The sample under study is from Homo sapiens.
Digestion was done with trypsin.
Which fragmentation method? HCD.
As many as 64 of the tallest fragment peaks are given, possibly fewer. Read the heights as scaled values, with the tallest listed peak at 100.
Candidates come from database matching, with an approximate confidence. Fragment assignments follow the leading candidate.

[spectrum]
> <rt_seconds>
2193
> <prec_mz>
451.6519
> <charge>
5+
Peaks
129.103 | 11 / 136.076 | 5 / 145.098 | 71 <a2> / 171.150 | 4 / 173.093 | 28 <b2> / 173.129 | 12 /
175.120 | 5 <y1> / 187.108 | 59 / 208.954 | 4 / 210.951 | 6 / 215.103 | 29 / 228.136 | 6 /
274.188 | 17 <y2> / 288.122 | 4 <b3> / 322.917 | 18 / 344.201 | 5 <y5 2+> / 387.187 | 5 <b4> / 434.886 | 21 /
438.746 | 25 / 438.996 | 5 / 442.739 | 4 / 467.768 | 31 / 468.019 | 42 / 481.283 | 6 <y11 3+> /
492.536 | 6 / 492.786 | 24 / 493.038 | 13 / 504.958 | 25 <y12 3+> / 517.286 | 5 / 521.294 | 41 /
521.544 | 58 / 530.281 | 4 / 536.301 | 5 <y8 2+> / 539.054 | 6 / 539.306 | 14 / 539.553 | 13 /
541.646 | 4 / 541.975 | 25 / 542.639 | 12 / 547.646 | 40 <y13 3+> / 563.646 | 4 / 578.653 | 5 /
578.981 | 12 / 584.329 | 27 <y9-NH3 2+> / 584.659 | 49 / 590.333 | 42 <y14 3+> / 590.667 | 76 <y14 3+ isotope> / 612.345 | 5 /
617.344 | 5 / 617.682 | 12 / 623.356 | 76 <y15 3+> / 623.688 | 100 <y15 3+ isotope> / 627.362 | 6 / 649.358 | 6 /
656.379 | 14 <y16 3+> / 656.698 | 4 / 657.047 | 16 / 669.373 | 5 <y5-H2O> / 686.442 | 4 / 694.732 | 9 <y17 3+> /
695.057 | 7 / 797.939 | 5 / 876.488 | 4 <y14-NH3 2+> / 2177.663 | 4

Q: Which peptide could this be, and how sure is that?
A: TADVVQQAKEIIRDRQEVR (prob. 0.99)

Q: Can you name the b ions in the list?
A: b2, b3 and b4.

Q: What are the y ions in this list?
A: y1, y2, y5, y8, y11, y12, y13, y14, y15, y16 and y17.